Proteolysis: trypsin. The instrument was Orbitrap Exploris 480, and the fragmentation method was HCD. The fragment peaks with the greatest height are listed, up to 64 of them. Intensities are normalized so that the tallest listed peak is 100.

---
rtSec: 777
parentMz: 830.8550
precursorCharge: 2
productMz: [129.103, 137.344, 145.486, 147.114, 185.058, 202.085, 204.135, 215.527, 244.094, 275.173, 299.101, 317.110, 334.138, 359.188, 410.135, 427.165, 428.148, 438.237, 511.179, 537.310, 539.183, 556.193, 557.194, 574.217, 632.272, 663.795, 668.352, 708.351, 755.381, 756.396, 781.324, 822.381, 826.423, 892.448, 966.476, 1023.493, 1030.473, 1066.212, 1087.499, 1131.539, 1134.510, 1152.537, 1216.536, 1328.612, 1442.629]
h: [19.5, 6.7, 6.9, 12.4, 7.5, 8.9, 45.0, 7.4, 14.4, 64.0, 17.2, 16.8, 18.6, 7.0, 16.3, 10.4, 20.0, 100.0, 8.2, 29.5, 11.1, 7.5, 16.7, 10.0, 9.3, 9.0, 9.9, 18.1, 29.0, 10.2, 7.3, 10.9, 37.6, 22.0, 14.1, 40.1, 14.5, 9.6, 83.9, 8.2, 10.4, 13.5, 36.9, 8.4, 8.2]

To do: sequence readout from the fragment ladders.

Given a precursor m/z of 830.8550 and a charge of 2+, the neutral mass equals 1659.695 Da.

y series (read from the C-terminus; start 19.018, water plus a proton):
y1 147.114: +128.096 = K
y2 204.135: +57.021 = G
y3 275.173: +71.038 = A
y4 438.237: +163.064 = Y
y5 537.310: +99.073 = V
y6 668.352: +131.042 = M
y7 755.381: +87.029 = S
y8 826.423: +71.042 = A
y10 1030.473: +204.050 = possibly C + T, or G + M(+15.99) (order not shown)
y11 1087.499: +57.026 = G
y12 1216.536: +129.037 = E
Delta (MH+ - last y): 444.17 = a gap that this step does not resolve

In the b series, reading runs from the N-terminus and begins at a proton (1.007):
b ion 202.085: +201.078 = possibly N + S (order not shown)
b ion 317.110: +115.025 = D
b ion 574.217: +257.107 = possibly A + W, or E + Q (order not shown)

Between the cleavages of b 317.110 and y 1216.536, by the precursor mass: 128.06 = Q

So far the sequence reads [201.078]DQEG[204.050]ASMVYAGK, with masses in place of the unread parts.

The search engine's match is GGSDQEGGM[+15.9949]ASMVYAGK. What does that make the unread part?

Gap 201.078 -> GGS (201.075)
Gap 204.050 -> GM[+15.9949] (204.057)
Whole peptide: calculated 1659.687 Da, measured 1659.695.

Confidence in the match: very high
Peak assignments: y1-H2O = 129.103 | y1 = 147.114 | b3 = 202.085 | y2 = 204.135 | internal-DQ = 244.094 | y3 = 275.173 | b4-H2O = 299.101 | b4 = 317.110 | b5-H2O = 427.165 | b5-NH3 = 428.148 | y4 = 438.237 | y5 = 537.310 | b6-H2O = 556.193 | b6-NH3 = 557.194 | b6 = 574.217 | y13-H2O++ = 663.795 | y6 = 668.352 | y7 = 755.381 | y8 = 826.423 | y10-CH4SO = 966.476 | y11-CH4SO = 1023.493 | y10 = 1030.473 | y11 = 1087.499 | y12-CH4SO = 1152.537 | y12 = 1216.536 | y14-NH3 = 1442.629